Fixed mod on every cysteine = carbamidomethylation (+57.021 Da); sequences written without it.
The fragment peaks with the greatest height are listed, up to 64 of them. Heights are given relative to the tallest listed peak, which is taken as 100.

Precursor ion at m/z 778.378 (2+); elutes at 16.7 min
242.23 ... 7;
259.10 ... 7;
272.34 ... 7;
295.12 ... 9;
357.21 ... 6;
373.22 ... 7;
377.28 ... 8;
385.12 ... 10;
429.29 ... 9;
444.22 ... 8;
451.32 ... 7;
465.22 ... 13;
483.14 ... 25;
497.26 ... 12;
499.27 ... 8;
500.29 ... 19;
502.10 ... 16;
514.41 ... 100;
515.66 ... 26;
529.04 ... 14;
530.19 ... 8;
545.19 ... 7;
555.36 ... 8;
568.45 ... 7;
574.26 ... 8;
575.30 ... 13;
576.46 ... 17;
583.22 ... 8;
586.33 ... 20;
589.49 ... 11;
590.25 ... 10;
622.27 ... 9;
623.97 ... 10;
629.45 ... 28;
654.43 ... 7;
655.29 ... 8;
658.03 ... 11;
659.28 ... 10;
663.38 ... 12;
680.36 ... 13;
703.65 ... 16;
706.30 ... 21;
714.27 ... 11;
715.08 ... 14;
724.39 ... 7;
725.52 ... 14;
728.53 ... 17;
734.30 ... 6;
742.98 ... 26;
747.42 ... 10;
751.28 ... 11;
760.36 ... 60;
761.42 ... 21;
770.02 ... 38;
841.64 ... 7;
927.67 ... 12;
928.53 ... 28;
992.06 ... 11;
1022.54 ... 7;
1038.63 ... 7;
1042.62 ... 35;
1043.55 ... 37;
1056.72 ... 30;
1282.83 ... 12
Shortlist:
1. AGQQDQAEVDPNKR [99%]
PTMs: none; Molecular formula: C62H102N22O25; Monoisotopic mass: 1554.7386 Da; Share of listed intensity explained: 34%; Backbone bonds with an ion: 8 of 13; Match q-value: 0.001; Protein's organism: Bacillus subtilis; Observed mass: 1554.741 Da; Order taken from the database: G2-Q4, P11-R14
Interpreted peaks: 357.21 (a_4); 429.29 (y_7 2+); 500.29 (b_5); 514.41 (y_4); 529.04 (y_9 2+); 586.33 (y_10 2+); 629.45 (y_5); 728.53 (y_6); 742.98 (y_13 2+); 928.53 (y_8); 1038.63 (y_9-H2O); 1042.62 (b_10); 1056.72 (y_9)

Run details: Taxonomy: Bacillus subtilis subsp. subtilis str. 168. The proteins had been digested by trypsin. The technique used to fragment the peptides was CID. MS2 resolution: low (0.5 m/z tolerance).